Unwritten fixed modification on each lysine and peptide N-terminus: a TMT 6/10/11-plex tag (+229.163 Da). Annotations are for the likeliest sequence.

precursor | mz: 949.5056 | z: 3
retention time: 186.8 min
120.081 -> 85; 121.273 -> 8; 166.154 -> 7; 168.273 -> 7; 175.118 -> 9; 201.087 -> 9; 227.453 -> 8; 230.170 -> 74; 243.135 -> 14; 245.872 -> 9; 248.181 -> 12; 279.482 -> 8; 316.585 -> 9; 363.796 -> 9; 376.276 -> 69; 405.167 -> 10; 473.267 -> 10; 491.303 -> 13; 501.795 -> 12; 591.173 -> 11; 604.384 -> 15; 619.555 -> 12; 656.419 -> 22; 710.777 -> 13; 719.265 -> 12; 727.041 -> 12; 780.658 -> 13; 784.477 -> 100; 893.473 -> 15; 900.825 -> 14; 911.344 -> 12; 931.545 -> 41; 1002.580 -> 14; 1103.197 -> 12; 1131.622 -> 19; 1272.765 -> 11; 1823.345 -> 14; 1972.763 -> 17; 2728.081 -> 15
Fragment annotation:
y1	376.276
y2	491.303
y3	604.384
y6	893.473
b4	656.419
b5	784.477
b6	931.545
b7	1002.580
b8	1131.622
internal AE	201.087
internal EL	243.135
immonium F	120.081
intact tag	230.170
Sequence: LELAQFAELEAFSQFSSDLDK
Estimated probability: 90%
Formula: C124[13C]8H202N26[15N]2O41 | Monoisotopic mass: 2845.4791 Da | Matched intensity: 63% | Backbone bonds with an ion: 9 of 20 | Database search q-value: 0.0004 | Protein: ATP synthase subunit alpha, chloroplastic (atpA, P56757) | Protein positions: 385-405 | Species: Arabidopsis thaliana | Neutral mass: 2845.495 Da | Stretches of unproven order: L1-A4, L9-F15, S16-D18

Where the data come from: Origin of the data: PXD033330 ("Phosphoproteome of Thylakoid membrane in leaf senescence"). Species: Arabidopsis thaliana. Thylakoid membrane proteins digested, TMT 6-plex labelled, mid-pH RPLC fractionated (24 concatenated fractions, 12 combined for Fe3+-NTA IMAC phosphopeptide enrichment); nanoLC (100 cm C18, 240 min gradient) Q Exactive HCD data-dependent acquisition. Sample details: material: leaf thylakoid membrane; extract: phosphopeptides (Fe3+-NTA IMAC enrichment); fraction: 03. Peptides were generated by digestion with trypsin. Which instrument? Q Exactive.